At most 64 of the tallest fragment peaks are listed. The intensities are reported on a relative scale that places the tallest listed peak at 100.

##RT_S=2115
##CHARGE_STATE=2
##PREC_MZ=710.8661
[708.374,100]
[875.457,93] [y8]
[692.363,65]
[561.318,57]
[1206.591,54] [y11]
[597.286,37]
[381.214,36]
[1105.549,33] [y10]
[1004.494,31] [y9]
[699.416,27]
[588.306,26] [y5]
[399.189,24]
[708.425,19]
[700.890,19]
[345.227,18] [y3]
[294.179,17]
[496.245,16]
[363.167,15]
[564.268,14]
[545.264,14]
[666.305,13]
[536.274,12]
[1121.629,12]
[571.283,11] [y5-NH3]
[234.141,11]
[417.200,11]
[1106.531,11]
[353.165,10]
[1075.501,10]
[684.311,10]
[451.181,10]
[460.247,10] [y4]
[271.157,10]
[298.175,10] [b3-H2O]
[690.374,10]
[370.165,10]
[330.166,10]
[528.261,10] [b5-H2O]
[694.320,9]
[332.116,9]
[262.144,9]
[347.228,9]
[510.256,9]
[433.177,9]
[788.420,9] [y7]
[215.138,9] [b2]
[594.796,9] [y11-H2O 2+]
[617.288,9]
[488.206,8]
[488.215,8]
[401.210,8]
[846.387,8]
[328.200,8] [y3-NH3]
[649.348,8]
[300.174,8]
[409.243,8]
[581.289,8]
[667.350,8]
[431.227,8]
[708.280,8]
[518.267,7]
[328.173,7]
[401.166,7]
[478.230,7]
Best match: TLTTESSLQDGLR
Certainty: 99%
Mods: none
Calculated monoisotopic mass: 1419.7205 Da
Precursor mass error: -2.0 ppm
Explained intensity: 29%
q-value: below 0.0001
Order not fixed by the main ion series: T1-L2, S7-L8, G11-R13

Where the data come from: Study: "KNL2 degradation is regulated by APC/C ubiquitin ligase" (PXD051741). Sample from Arabidopsis thaliana. The sample: extract: IgG bead affinity purification, in-gel tryptic digest. The peptides result from digestion with trypsin. Note that the instrument was maXis.